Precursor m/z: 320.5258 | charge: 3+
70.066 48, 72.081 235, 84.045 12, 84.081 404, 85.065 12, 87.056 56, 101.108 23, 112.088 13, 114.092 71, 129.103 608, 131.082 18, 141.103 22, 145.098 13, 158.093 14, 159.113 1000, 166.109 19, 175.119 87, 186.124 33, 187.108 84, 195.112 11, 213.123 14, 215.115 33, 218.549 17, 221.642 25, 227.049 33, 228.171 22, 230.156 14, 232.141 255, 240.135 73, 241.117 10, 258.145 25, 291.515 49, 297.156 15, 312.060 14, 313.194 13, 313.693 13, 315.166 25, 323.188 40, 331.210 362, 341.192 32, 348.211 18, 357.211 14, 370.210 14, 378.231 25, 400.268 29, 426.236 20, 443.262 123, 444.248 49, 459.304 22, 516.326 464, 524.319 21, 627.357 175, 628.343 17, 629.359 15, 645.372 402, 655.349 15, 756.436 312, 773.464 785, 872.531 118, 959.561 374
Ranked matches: {"SVKEGKVGR": "99%"}
Chemical formula: C40H74N14O13
Mass error: -0.4 ppm
Backbone bonds with an ion: 8 of 8
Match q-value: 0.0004
Protein match: Splicing factor 1 (SF1, Q15637)
Protein positions: 182-190
Species: Homo sapiens
Observed mass: 958.556 Da
Order not fixed by the main ion series: none
Assigned peaks:
72.081 → Imm-V
84.045 → Imm-E-H2O
84.081 → Imm-K-NH3
101.108 → Imm-K
112.088 → Imm-R-NH3
158.093 → y1-NH3
159.113 → a2
166.109 → y3^2
175.119 → y1
186.124 → GK internal
187.108 → b2
215.115 → y2-NH3
221.642 → y4-NH3^2
228.171 → VK internal
230.156 → y4^2
232.141 → y2
240.135 → KE-H2O internal
258.145 → KE internal
291.515 → y8^3
297.156 → KEG-H2O internal
315.166 → KEG internal
323.188 → y6^2
331.210 → y3
357.211 → VKE internal
378.231 → y7-H2O^2
426.236 → b4-H2O
443.262 → KEGK internal
444.248 → b4
459.304 → y4
516.326 → y5
627.357 → y6-H2O
628.343 → y6-NH3
629.359 → b6
645.372 → y6
756.436 → y7-NH3
773.464 → y7
872.531 → y8
959.561 → prec

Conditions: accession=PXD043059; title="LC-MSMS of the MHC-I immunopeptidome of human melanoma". The sample material stems from Homo sapiens. The peptides were analyzed without enzymatic digestion. The data come from orbitrap.